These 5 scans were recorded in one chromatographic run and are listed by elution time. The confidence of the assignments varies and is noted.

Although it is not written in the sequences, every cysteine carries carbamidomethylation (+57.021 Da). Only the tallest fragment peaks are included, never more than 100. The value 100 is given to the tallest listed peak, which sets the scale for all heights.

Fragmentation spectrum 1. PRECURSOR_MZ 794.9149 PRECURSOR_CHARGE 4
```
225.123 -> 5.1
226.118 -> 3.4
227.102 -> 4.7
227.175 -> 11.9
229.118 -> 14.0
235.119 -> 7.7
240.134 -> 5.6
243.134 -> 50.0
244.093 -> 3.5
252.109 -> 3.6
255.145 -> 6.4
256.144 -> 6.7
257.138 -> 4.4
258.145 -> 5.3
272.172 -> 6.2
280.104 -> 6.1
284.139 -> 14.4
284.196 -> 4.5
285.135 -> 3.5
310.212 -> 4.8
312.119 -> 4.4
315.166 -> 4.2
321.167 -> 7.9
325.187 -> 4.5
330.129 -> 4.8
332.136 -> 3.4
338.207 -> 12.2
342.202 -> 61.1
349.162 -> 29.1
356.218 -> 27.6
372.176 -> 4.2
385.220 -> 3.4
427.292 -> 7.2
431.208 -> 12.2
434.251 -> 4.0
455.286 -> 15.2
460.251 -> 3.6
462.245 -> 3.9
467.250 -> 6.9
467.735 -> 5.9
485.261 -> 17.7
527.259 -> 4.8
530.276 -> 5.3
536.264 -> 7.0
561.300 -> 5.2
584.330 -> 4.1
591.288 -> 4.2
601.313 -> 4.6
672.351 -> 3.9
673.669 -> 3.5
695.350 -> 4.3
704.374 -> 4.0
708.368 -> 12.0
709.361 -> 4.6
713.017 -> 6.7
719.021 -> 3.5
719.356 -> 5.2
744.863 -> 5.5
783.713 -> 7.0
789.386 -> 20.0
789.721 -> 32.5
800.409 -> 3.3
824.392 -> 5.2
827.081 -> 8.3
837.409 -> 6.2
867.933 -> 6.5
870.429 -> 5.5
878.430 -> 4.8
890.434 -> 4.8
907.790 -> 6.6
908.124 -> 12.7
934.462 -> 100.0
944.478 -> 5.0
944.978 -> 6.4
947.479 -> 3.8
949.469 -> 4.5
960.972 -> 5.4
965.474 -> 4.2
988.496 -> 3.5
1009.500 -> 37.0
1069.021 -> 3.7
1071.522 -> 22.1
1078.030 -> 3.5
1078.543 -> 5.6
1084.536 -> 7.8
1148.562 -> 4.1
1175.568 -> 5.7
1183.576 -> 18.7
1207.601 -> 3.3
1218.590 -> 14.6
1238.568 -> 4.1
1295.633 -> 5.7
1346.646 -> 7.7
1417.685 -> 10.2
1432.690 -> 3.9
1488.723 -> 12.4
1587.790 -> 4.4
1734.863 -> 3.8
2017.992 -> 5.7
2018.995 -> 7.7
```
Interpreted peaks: 225.123 internal EI-H2O, 227.102 internal PE, 227.175 internal II, 229.118 internal VE, 235.119 internal HP, 243.134 internal EI, 252.109 internal NH, 255.145 y2-NH3, 256.144 internal PW-CO, 257.138 internal FH-CO, 272.172 y2, 284.139 internal PW, 285.135 internal FH, 325.187 internal IPN, 338.207 internal EII-H2O, 342.202 b3, 349.162 internal PNH, 356.218 internal EII, 427.292 a4, 431.208 internal PWF, 455.286 b4, 460.251 y4, 462.245 internal IPNH, 467.735 y8++, 485.261 internal EIIE, 527.259 y9-H2O++, 530.276 internal PWFV, 536.264 y9++, 561.300 y5, 601.313 internal PWFVA, 672.351 internal PWFVAA, 708.368 y6, 709.361 y24++++, 719.021 y18+++, 719.356 y18+++ isotope, 744.863 y13++, 789.386 y20+++, 789.721 y20+++ isotope, 827.081 y21+++, 837.409 y7, 867.933 y15++, 907.790 y23+++, 908.124 y23+++ isotope, 934.462 y8, 960.972 y16++, 988.496 y25+++, 1009.500 y17++, 1069.021 y18-H2O++, 1071.522 y9, 1078.030 y18++, 1183.576 y20++, 1218.590 y10, 1295.633 y22-H2O++, 1346.646 y11, 1417.685 y12, 1488.723 y13, 1587.790 y14, 1734.863 y15, 2017.992 y17, 2018.995 y17 isotope
Best hit: LVEIIEIPNHPWFVAAQFHPEFTSTPR via the M+1 peak
ID confidence: 0.90
Competing matches: none in contention
Formula: C151H219N37O39
Probably mixed in: IGSVALVVENYDDAIEFYTHK (3+, m/z 795.06): 258.145 b3, 385.220 y3, 695.350 y5, 824.392 y6, 1238.568 y10

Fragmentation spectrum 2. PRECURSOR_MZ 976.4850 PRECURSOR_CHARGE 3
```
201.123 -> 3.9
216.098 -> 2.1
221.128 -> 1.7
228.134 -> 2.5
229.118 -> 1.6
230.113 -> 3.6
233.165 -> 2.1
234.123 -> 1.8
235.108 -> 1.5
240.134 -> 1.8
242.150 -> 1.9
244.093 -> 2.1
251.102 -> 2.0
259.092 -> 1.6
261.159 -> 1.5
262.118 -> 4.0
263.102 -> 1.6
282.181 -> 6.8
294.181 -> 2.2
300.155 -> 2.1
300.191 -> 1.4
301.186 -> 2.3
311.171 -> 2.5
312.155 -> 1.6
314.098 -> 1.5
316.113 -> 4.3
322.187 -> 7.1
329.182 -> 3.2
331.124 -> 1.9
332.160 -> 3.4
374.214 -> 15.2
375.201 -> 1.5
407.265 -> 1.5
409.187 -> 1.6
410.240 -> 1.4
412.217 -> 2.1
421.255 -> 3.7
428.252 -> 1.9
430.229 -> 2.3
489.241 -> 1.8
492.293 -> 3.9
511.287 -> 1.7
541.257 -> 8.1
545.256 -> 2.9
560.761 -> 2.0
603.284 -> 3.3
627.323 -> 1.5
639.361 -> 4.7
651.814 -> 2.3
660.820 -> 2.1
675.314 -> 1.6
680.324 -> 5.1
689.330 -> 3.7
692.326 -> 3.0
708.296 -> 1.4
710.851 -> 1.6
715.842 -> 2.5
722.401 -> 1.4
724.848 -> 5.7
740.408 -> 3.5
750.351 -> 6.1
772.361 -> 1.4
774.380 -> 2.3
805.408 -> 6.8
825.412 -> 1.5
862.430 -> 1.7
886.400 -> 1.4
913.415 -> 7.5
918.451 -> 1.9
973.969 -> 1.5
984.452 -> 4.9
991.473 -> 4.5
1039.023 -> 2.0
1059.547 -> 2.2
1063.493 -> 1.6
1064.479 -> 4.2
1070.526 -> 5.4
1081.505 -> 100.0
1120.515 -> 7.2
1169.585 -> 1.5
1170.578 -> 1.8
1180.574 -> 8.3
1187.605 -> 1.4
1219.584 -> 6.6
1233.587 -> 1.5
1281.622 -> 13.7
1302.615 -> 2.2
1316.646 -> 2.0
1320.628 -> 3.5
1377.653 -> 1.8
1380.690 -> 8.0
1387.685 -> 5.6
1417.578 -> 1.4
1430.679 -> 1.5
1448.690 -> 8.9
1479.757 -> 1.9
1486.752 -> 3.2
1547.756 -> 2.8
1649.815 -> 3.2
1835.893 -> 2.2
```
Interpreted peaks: 201.123 internal VT, 228.134 internal GAV, 229.118 internal EV, 230.113 internal TGA, 233.165 internal FL-CO, 234.123 internal FN-CO, 235.108 internal AY, 259.092 internal EE, 261.159 internal FL, 262.118 internal FN, 263.102 internal DF, 282.181 internal VVT-H2O, 300.155 internal LGE, 300.191 internal VVT, 301.186 b3, 316.113 internal AED, 329.182 internal VTGA, 332.160 internal PAY, 374.214 y3, 412.217 b4-H2O, 430.229 b4, 489.241 y4, 541.257 y9++, 545.256 b5, 560.761 b10++, 603.284 y5, 651.814 b12-H2O++, 660.820 b12++, 680.324 b13-H2O++, 689.330 b13++, 692.326 b6, 708.296 internal PAYFND, 715.842 b14-H2O++, 724.848 b14++, 750.351 y6, 774.380 b15++, 805.408 b7, 862.430 b8, 913.415 y7, 984.452 y8, 991.473 b9, 1063.493 y9-H2O, 1064.479 y9-NH3, 1081.505 y9, 1120.515 b10, 1180.574 y10, 1219.584 b11, 1281.622 y11, 1302.615 b12-H2O, 1320.628 b12, 1377.653 b13, 1380.690 y12, 1430.679 b14-H2O, 1448.690 b14, 1479.757 y13, 1547.756 b15
Best hit: KTAEDFLGEEVTGAVVTVPAYFNDAQR
ID confidence: 0.99
Competing matches: none in contention
Formula: C130H199N33O44 | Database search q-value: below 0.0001 | Species: Aliivibrio salmonicida
Probably mixed in: VASHDYVNEDTGEIIIAANQEFSLEDLANLSQAGHK (4+, m/z 975.47): 627.323 y6, 740.408 y7, 772.361 b7, 886.400 b8, 1417.578 b13

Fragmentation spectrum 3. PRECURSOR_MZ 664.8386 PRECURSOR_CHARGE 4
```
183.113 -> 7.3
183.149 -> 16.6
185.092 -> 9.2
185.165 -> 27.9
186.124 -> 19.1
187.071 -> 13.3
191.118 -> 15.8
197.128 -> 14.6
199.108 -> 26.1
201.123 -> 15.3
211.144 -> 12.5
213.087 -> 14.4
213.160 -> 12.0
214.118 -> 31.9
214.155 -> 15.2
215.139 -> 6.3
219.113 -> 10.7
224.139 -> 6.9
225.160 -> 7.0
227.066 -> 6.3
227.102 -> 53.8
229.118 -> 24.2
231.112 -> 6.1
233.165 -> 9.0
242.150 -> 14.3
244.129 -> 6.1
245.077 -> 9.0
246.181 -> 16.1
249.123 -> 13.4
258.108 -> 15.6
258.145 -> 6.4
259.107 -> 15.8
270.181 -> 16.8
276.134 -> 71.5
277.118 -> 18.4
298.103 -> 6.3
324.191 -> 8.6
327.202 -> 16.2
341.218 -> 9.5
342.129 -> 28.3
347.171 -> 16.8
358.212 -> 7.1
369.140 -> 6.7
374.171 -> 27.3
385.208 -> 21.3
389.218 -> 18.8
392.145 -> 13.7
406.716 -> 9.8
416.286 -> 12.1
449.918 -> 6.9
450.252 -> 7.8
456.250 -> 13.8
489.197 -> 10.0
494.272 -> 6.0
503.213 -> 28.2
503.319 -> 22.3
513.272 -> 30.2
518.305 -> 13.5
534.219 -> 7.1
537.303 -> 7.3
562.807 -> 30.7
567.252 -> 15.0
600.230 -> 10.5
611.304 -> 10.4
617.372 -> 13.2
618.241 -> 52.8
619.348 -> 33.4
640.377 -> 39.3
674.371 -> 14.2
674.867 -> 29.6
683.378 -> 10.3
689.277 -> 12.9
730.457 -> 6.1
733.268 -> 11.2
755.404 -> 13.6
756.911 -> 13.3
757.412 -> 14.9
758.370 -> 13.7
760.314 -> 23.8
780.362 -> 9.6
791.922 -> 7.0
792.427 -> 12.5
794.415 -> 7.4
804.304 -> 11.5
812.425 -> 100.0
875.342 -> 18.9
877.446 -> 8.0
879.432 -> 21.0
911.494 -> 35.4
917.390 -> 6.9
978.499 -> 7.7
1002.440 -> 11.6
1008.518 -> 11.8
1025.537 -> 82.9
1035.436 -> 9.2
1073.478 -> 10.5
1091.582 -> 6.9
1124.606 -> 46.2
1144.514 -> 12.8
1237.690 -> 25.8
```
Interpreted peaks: 246.181 y2, 258.108 internal DAA, 258.145 internal SGL, 270.181 b3, 327.202 internal LVN, 341.218 internal QLV, 342.129 internal DPE, 347.171 internal AFQ, 374.171 internal PEF, 385.208 b4, 389.218 internal FQL, 392.145 internal FED, 406.716 y8++, 416.286 y4, 456.250 y9++, 489.197 internal DPEF, 503.213 internal PEFE, 503.319 y5, 513.272 y10++, 562.807 y11++, 611.304 b6, 618.241 internal PEFED, 619.348 y12++, 640.377 y6, 674.371 y13-H2O++, 674.867 y13-NH3++, 683.378 y13++, 689.277 internal PEFEDA, 755.404 y7, 756.911 y14++, 757.412 y14++ isotope, 758.370 b7, 792.427 y15++, 794.415 y8-H2O, 812.425 y8, 911.494 y9, 1002.440 b9, 1008.518 y10-NH3, 1025.537 y10, 1073.478 b10, 1124.606 y11, 1144.514 b11, 1237.690 y12
Best hit: GVIDPEFEDAAFQLVNVGDHSGLVK
ID confidence: 0.99
Competing matches: none in contention
Formula: C119H182N30O39 | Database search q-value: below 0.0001 | Species: Aliivibrio salmonicida

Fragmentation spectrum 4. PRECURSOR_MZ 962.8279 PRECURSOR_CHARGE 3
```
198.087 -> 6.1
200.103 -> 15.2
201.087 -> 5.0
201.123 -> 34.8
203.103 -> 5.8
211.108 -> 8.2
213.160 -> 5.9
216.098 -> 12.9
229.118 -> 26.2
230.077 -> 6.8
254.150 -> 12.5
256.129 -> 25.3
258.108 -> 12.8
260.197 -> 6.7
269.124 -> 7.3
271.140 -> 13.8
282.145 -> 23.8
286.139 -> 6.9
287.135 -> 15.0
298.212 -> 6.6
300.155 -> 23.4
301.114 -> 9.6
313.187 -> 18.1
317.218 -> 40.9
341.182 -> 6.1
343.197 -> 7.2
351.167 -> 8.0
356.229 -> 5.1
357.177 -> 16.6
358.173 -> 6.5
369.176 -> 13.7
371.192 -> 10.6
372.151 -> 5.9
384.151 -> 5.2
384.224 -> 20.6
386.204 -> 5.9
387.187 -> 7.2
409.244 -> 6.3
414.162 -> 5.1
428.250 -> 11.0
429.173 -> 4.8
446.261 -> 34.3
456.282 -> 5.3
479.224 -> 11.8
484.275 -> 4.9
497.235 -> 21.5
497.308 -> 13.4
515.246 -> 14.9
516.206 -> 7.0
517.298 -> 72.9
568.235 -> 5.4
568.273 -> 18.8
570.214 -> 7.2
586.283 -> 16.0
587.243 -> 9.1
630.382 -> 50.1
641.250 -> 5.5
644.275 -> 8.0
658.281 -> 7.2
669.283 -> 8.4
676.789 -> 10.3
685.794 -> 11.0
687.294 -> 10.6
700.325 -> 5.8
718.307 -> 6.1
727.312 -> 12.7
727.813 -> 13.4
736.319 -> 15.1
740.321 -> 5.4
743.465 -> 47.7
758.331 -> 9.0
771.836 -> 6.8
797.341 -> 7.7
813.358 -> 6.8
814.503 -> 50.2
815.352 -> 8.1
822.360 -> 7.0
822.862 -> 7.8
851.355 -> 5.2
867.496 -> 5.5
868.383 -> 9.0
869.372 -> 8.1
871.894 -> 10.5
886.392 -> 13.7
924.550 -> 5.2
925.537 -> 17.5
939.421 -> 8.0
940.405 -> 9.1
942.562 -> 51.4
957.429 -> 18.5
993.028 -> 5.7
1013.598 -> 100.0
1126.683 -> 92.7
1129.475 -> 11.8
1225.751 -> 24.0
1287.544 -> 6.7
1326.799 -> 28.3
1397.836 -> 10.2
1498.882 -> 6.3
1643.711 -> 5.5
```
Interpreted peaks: 198.087 internal SQ-H2O, 200.103 internal QA, 201.087 internal AE, 201.123 a2, 203.103 internal TT, 211.108 b2-H2O, 213.160 internal VL, 216.098 internal SQ, 229.118 b2, 230.077 internal ND, 258.108 internal DAA, 260.197 y2, 269.124 internal ASQ-H2O, 271.140 internal AQA, 282.145 b3-H2O, 287.135 internal ASQ, 298.212 internal AII, 300.155 b3, 301.114 internal AND, 313.187 internal LAQ, 317.218 y3, 358.173 internal ASQA, 369.176 b4-H2O, 371.192 internal IAEG, 372.151 internal ANDA, 384.224 internal LAQA, 386.204 internal VASQ, 387.187 b4, 428.250 y4-H2O, 429.173 internal QAND, 446.261 y4, 497.235 b5-H2O, 515.246 b5, 517.298 y5, 568.273 b6-H2O, 586.283 b6, 630.382 y6, 700.325 b7, 743.465 y7, 797.341 b8-H2O, 814.503 y8, 815.352 b8, 868.383 b9-H2O, 886.392 b9, 924.550 y9-H2O, 925.537 y9-NH3, 939.421 b10-H2O, 940.405 b10-NH3, 942.562 y9, 957.429 b10, 1013.598 y10, 1126.683 y11, 1129.475 b12, 1225.751 y12, 1287.544 b14, 1326.799 y13, 1397.836 y14, 1498.882 y15, 1643.711 b18-H2O
Best hit: EVASQANDAAGDGTTTATVLAQAIIAEGLK
ID confidence: 0.99
Competing matches: none in contention
Formula: C121H204N34O47 | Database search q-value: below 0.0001 | Species: Aliivibrio salmonicida

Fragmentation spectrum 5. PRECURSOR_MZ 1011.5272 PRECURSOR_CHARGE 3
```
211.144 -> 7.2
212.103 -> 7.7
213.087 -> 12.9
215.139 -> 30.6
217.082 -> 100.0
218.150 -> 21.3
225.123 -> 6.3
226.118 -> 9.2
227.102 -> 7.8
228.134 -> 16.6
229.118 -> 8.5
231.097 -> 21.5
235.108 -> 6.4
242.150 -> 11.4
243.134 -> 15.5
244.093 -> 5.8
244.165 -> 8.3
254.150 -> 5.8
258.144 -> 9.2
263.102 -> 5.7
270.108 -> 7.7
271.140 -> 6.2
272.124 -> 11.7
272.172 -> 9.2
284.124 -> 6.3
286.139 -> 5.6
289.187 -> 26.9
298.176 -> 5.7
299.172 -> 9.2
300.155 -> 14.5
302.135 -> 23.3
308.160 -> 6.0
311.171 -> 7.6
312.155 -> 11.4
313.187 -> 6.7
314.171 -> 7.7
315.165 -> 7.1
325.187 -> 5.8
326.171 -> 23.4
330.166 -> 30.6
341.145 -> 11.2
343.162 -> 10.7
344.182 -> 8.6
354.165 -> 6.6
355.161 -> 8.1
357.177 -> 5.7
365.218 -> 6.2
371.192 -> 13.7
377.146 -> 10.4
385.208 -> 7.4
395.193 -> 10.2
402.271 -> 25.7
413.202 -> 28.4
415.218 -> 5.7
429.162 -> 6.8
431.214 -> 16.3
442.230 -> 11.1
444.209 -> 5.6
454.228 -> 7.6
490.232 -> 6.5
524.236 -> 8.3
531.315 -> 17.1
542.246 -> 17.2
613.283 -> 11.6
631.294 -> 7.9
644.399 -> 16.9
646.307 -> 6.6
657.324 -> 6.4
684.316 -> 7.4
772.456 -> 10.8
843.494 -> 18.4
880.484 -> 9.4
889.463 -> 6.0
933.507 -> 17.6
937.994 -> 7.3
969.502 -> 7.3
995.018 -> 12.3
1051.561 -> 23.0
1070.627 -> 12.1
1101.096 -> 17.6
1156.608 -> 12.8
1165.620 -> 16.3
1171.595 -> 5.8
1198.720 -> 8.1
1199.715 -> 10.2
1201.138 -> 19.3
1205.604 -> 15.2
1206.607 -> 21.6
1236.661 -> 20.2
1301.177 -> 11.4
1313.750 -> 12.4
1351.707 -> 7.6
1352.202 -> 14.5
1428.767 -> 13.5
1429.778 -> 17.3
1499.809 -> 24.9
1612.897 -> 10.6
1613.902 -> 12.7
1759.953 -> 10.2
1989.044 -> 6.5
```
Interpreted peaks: 218.150 y2, 258.144 y3-NH3, 308.160 y6-H2O++, 490.232 y9++, 1051.561 b10-NH3, 1156.608 b21-NH3++
Best hit: NVLLVDDSIVRGTTSEQIIQM[Oxidation]ARDSGAK
ID confidence: 0.60
Competing matches: none in contention

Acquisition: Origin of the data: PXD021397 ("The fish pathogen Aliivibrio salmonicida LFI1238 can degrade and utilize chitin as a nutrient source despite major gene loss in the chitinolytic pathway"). In terms of species, the sample is from Aliivibrio salmonicida LFI1238. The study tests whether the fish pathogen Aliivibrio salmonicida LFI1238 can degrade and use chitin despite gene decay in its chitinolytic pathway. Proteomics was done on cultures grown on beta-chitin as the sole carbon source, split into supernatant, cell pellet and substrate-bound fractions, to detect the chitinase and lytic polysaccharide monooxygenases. Cultures in minimal medium with 1% beta-chitin harvested at mid-exponential phase; supernatant, pellet and chitin-bound fractions; BugBuster lysis, TCA precipitation, short SDS-gel cleanup, in-gel trypsin digestion, C18 ZipTip; label-free LC-MS/MS on Q Exactive. Recorded for this sample: strain: LFI1238; medium: minimal medium with 1% beta-chitin as sole carbon source; time: mid-exponential phase. Protease: trypsin. Instrument = Q Exactive; fragmentation = HCD.